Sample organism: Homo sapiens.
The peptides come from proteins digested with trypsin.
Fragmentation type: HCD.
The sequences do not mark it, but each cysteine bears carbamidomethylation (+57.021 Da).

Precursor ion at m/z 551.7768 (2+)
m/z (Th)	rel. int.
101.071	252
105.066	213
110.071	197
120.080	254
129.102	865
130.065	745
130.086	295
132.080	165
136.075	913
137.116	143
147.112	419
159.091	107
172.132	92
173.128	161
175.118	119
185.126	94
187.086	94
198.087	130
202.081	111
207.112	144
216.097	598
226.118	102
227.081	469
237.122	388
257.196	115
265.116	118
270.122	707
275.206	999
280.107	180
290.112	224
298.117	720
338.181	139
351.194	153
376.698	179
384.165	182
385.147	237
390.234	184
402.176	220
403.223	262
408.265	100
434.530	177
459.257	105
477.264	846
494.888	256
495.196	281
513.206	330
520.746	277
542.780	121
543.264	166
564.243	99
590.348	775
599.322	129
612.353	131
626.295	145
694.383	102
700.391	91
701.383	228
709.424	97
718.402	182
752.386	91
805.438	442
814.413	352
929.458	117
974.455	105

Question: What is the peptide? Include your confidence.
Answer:
#1 [Gln->pyro-Glu]-QWSQLSDKK 99%

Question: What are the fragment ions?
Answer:
immonium Q: 101.071
y1-H2O: 129.102
y1-NH3: 130.086
y1: 147.112
immonium W: 159.091
int SQ-H2O: 198.087
int SQ: 216.097
y2-H2O: 257.196
a2: 270.122
y2: 275.206
b2-H2O: 280.107
b2: 298.117
y6-NH3++: 351.194
int WSQ-H2O: 384.165
b3: 385.147
y3: 390.234
int WSQ: 402.176
y7++: 403.223
y4-H2O: 459.257
y4: 477.264
b4-H2O: 495.196
b4: 513.206
p-NH3++: 543.264
y5: 590.348
b5: 626.295
y6-H2O: 700.391
y6-NH3: 701.383
y6: 718.402
y7: 805.438

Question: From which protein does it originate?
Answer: Nucleolar transcription factor 1 (UBTF, P17480), residues 233 to 241.